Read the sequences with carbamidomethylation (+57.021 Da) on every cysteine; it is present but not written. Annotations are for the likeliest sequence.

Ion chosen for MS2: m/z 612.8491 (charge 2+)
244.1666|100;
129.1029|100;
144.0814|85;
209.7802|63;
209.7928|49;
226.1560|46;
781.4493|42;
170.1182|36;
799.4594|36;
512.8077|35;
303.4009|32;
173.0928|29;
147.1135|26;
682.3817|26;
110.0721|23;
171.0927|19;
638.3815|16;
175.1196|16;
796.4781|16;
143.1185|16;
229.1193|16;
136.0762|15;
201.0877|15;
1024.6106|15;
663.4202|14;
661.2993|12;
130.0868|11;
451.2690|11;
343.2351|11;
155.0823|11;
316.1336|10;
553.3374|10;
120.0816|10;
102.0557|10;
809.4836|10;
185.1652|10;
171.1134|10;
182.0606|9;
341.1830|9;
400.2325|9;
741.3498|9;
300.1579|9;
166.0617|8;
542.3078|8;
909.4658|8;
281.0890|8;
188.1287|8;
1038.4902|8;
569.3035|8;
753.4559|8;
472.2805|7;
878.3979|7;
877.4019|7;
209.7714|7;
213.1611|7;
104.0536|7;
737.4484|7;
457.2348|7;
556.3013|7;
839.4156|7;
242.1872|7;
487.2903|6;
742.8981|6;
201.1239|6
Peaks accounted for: y1 +K 147.1135 | y2 +P 244.1666 | y3 +V 343.2351 | y4 +E 472.2805 | y7 +DIV 799.4594 | y7^2 400.2325 | y9 +PK 1024.6106 | y9^2 512.8077 | b2 +AE 201.0877 | y1-H2O 129.1029 | y1-NH3 130.0868 | y2-H2O 226.1560 | y5-H2O 553.3374 | y7-H2O 781.4493 | a2 173.0928 | internal-PKD 341.1830 | internal-DIVE 457.2348 | internal-PKDIVE 682.3817 | imm. E 102.0557
Best match: AEPKDIVEVPK
Estimated confidence: 99%
Chemical formula: C55H93N13O18 | Matched intensity: 45% | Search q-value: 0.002 | Species: Drosophila melanogaster | Precursor neutral mass: 1223.684 Da

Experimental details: Organism of origin: Drosophila melanogaster. Proteins were cut into peptides with trypsin. Peptide fragmentation: HCD.